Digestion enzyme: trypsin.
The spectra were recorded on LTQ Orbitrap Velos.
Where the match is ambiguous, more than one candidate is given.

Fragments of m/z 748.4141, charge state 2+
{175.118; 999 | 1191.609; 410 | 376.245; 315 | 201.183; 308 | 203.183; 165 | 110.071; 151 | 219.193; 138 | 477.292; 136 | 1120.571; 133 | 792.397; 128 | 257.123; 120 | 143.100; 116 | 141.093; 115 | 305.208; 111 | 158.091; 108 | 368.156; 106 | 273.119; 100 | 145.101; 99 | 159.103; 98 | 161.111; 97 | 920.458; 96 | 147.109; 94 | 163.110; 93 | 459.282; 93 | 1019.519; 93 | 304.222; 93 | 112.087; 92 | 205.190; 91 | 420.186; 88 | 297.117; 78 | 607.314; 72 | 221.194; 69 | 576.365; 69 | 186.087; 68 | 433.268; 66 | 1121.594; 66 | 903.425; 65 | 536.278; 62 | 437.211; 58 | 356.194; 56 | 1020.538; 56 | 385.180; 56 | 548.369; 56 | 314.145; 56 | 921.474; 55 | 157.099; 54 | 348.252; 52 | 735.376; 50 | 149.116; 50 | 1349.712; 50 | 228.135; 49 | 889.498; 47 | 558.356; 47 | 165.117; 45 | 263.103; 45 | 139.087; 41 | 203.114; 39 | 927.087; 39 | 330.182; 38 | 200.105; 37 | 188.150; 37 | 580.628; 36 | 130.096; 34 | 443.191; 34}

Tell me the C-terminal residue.
R (arginine).

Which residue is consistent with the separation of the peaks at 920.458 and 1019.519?
Observed difference: 99.061. Matching residue: valine (V). Residue mass: 99.068.

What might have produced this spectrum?
[iTRAQ8plex]-ATVQGQAVFDR
Probability: 99%

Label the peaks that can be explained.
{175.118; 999 y1 | 1191.609; 410 none | 376.245; 315 b1 | 201.183; 308 none | 203.183; 165 none | 110.071; 151 none | 219.193; 138 none | 477.292; 136 b2 | 1120.571; 133 y10 | 792.397; 128 y7 | 257.123; 120 int. GQA | 143.100; 116 none | 141.093; 115 none | 305.208; 111 intact tag | 158.091; 108 y1-17 | 368.156; 106 none | 273.119; 100 y2-17 | 145.101; 99 none | 159.103; 98 none | 161.111; 97 none | 920.458; 96 y8 | 147.109; 94 none | 163.110; 93 none | 459.282; 93 b2-18 | 1019.519; 93 y9 | 304.222; 93 none | 112.087; 92 Imm-R-17 | 205.190; 91 none | 420.186; 88 y3-17 | 297.117; 78 none | 607.314; 72 y5 | 221.194; 69 none | 576.365; 69 b3 | 186.087; 68 int. QG | 433.268; 66 none | 1121.594; 66 none | 903.425; 65 y8-17 | 536.278; 62 y4 | 437.211; 58 y3 | 356.194; 56 none | 1020.538; 56 none | 385.180; 56 int. QGQA | 548.369; 56 a3 | 314.145; 56 int. QGQ | 921.474; 55 none | 157.099; 54 none | 348.252; 52 a1 | 735.376; 50 y6 | 149.116; 50 none | 1349.712; 50 none | 228.135; 49 none | 889.498; 47 b6 | 558.356; 47 b3-18 | 165.117; 45 none | 263.103; 45 int. FD | 139.087; 41 none | 203.114; 39 none | 927.087; 39 none | 330.182; 38 none | 200.105; 37 none | 188.150; 37 none | 580.628; 36 none | 130.096; 34 none | 443.191; 34 none}